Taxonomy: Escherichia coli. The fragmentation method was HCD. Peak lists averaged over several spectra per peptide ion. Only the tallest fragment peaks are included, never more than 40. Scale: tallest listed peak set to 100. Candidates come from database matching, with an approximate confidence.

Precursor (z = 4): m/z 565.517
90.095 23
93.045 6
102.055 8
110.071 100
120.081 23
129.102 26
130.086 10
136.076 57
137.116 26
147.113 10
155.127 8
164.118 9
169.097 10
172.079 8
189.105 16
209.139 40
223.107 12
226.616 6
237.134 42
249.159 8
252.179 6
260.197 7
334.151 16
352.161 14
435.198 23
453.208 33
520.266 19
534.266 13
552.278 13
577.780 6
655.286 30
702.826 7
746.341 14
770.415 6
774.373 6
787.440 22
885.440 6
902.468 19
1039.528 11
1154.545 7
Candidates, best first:
* HVDTVCISSYDHDNQRELK [0.99]
Mods: none; Theoretical neutral mass: 2258.0386 Da; Intensity explained: 77%; Taxon: Escherichia coli; Order not shown by the fragments: H1-V2, S9-Y10, N14-E17
Peak assignments:
110.071: immonium H
136.076: immonium Y
237.134: b2+
209.139: a2+
453.208: b4+
655.286: b6+
129.102: y1-H2O+
435.198: b4-H2O+
787.440: y6+
902.468: y7+
520.266: y8++
334.151: b3-H2O+
352.161: b3+
746.341: y12++
552.278: b5+
534.266: b5-H2O+
1039.528: y8+
130.086: y1-NH3+
147.113: y1+
102.055: immonium E
702.826: y11++
260.197: y2+
1154.545: y9+
577.780: y9++
770.415: y6-NH3+
885.440: y7-NH3+